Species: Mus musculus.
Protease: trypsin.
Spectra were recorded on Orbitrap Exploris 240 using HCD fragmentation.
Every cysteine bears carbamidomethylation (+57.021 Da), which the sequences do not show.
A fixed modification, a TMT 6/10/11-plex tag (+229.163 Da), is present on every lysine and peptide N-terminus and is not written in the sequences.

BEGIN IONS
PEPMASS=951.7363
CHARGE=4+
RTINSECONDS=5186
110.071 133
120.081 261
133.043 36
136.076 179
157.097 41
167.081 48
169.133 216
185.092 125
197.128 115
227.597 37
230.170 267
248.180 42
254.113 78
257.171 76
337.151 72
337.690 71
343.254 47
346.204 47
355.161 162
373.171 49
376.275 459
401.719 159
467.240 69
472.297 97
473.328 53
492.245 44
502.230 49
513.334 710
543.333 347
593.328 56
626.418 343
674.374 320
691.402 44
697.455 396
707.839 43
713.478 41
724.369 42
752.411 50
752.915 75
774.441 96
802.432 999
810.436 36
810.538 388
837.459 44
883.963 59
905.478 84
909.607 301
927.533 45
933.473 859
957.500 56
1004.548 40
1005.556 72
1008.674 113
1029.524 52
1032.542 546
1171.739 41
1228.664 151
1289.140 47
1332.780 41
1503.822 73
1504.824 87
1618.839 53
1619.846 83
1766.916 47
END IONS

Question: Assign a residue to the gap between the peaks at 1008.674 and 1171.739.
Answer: The separation is 163.065, consistent with tyrosine (Y) at residue mass 163.063.

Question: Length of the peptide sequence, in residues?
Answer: A total of 30 residues.

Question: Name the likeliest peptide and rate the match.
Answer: IEAMQMVPVPSSTFGSFFDGDCYVVLAIHK, very strong

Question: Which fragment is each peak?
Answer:
- y(1), 376.275
- y(2), 513.334
- y(2) 2+, 257.171
- y(3), 626.418
- y(4), 697.455
- y(5), 810.538
- y(6), 909.607
- y(7), 1008.674
- y(8), 1171.739
- y(11), 1503.822
- y(11) 2+, 752.411
- y(12), 1618.839
- b(1), 343.254
- b(2), 472.297
- b(3), 543.333
- b(4), 674.374
- b(5), 802.432
- b(6), 933.473
- b(7), 1032.542
- b(9), 1228.664
- a(5), 774.441
- a(6), 905.478
- a(7), 1004.548
- internal PS-CO, 157.097
- internal PS-H2O, 167.081
- internal VP-CO, 169.133
- internal PS, 185.092
- internal VP, 197.128
- internal PSST, 373.171
- imm(H), 110.071
- imm(F), 120.081
- imm(C(cam)), 133.043
- imm(Y), 136.076
- cleaved tag, 230.170
- y(11) 2+ isotope, 752.915
- y(11) isotope, 1504.824
- y(12) isotope, 1619.846

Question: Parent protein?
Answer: Villin-1 (Vil1, Q62468), residues 24 to 53.

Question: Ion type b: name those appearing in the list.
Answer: b1, b2, b3, b4, b5, b6, b7 and b9.

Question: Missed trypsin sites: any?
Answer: The peptide contains none.